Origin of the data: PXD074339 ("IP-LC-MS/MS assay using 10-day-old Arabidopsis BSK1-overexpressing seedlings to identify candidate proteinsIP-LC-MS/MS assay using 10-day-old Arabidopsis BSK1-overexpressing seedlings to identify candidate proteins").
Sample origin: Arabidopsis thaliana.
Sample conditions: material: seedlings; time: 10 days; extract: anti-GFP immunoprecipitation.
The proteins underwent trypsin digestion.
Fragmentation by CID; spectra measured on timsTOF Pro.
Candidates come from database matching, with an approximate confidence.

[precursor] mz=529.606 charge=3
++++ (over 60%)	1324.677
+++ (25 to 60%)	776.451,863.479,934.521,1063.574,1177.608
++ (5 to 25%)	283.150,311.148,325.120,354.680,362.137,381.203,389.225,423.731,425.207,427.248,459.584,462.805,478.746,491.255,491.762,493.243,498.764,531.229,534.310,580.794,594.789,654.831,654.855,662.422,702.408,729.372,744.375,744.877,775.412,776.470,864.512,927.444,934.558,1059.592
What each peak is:
423.731	y8-NH3++
534.310	y4
580.794	y11-NH3++
702.408	y6-NH3
744.375	y13++
744.877	y13++ iso1
776.451	y7
863.479	y8
934.521	y9
1063.574	y10
1177.608	y11
1324.677	y12
Top hit: VYFNEASGGKYVPR
Estimated probability: 99%
Alternatives: none close
PTMs: none | Chemical formula: C73H107N19O21 | Monoisotopic mass: 1585.7889 Da | Explained intensity: 58% | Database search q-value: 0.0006